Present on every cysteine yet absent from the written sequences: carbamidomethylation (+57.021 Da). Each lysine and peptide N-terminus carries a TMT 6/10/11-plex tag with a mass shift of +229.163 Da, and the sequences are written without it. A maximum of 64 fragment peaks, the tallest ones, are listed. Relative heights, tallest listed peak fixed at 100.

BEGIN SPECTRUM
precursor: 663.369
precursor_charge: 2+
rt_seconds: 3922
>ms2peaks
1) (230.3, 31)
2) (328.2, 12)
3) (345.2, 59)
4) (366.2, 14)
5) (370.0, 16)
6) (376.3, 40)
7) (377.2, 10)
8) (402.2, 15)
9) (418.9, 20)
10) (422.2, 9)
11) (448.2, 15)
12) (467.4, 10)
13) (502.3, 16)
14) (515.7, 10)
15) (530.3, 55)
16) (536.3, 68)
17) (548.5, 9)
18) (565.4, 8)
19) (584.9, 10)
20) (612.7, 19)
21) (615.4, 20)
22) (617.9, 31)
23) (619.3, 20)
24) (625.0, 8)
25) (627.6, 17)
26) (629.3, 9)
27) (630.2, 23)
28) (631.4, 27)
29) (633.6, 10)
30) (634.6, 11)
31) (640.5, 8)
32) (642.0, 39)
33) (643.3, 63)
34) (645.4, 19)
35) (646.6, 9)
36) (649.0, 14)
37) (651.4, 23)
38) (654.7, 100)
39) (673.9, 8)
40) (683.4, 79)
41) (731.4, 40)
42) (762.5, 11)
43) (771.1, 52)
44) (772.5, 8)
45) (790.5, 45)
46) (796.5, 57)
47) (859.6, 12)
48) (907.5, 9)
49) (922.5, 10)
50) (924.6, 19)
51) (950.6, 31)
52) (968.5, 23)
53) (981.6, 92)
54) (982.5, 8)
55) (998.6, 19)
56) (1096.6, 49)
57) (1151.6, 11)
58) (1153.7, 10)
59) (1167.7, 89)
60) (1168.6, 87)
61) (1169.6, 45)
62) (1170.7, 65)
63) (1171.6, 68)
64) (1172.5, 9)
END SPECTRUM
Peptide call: DGQLFCK, 0.99
Monoisotopic mass: 1324.7215 Da | Matched intensity: 44% | Bond coverage: 6 of 6 | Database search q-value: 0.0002 | Protein: LIM domain kinase 1 (LIMK1, P53667) | Residues: 67-73 | Organism: Homo sapiens | Observed mass: 1324.723 Da | Residues the ladder does not order: none
Peak labels: [(345.2, "b1"), (376.3, "y1"), (377.2, "y1+i"), (402.2, "b2"), (502.3, "a3"), (530.3, "b3"), (536.3, "y2"), (615.4, "a4"), (643.3, "b4"), (654.7, "precursor-H2O²⁺"), (683.4, "y3"), (762.5, "a5"), (772.5, "b5-H2O"), (790.5, "b5"), (796.5, "y4"), (907.5, "y5-NH3"), (922.5, "a6"), (924.6, "y5"), (950.6, "b6"), (981.6, "y6"), (982.5, "y6+i")]

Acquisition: Origin (species): Homo sapiens. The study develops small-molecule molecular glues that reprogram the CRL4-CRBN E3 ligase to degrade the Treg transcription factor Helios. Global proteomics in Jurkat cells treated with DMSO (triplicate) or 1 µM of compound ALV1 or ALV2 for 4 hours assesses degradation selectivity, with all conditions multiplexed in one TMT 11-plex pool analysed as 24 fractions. The proteins had been digested by trypsin. The measurements used Orbitrap Fusion Lumos as the mass spectrometer and CID for fragmentation. Fragment tolerance: 0.5 m/z.